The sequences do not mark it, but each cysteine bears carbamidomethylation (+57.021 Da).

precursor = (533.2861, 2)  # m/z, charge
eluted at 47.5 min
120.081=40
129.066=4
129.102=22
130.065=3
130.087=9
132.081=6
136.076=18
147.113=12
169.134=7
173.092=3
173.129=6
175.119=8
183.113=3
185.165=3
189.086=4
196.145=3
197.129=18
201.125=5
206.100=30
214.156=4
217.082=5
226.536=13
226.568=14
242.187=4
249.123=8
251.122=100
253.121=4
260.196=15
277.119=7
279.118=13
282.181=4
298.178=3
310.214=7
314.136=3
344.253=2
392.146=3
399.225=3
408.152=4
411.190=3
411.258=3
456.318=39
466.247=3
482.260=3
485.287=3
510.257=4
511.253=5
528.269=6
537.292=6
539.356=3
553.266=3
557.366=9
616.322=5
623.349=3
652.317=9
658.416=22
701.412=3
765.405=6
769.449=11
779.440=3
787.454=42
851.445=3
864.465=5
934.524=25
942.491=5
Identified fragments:
147.113 y1 +K
260.196 y2 +I
456.318 y4 +PV
557.366 y5 +T
658.416 y6 +T
787.454 y7 +E
934.524 y8 +F
279.118 b2 +MF
129.102 y1-H2O
130.087 y1-NH3
242.187 y2-H2O
539.356 y5-H2O
769.449 y7-H2O
251.122 a2
169.134 internal PV-CO
197.129 internal PV
249.123 internal FE-CO
277.119 internal FE
298.178 internal TPV
310.214 internal PVI
399.225 internal TTPV
411.258 internal TPVI
120.081 Imm-F
Top candidate: MFETTPVIK
Posterior probability: 99%
PTMs: none; Theoretical neutral mass: 1064.5576 Da; Error: +0.0 ppm; Backbone bonds with an ion: 7 of 8; Measured neutral mass: 1064.558 Da; Order not fixed by the main ion series: P6-V7

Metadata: Species sampled: Fomitopsis pinicola. Enzyme: trypsin. The instrument used was Orbitrap Exploris 480.